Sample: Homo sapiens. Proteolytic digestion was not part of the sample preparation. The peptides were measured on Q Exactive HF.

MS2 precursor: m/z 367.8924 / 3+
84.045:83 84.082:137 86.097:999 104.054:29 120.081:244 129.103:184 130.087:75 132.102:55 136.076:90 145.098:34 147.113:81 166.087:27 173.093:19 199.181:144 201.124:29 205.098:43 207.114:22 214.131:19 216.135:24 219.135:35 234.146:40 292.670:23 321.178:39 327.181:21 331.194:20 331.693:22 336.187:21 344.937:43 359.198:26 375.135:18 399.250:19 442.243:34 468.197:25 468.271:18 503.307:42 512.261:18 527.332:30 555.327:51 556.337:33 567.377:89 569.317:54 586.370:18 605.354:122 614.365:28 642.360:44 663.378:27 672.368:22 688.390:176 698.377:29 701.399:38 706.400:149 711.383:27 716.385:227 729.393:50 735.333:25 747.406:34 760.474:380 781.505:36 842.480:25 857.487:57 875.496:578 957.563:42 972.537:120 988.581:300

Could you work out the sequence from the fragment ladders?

Precursor record: m/z 367.8924 | charge 3+ | neutral mass 1100.655 Da.

y series, read from the C-terminus, beginning at water plus a proton (19.018):
y1 147.113: +128.095 = K
y2 234.146: +87.033 = S
y3 321.178: +87.032 = S
y? 760.474: +439.296 = residues not identified by this step
y? 875.496: +115.022 = D
y? 988.581: +113.085 = L/I
MH+ minus the last y ion: 113.08 = L/I

From these steps alone: LLD[gap 439.296]SSK. L = Leu or Ile.

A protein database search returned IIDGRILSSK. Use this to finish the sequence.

439.296: GRIL, 439.291 by calculation
The whole peptide comes to 1100.655 Da, against 1100.655 measured.

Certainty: very high
Labelled peaks:
84.082 imm K-NH3
86.097 imm L/I
129.103 y1-H2O+
130.087 y1-NH3+
147.113 y1+
199.181 a2+
201.124 int LS
214.131 int GR
216.135 y2-H2O+
234.146 y2+
321.178 y3+
442.243 int IDGR
527.332 a5+
555.327 b5+
760.474 y7+
857.487 y8-H2O+
875.496 y8+
988.581 y9+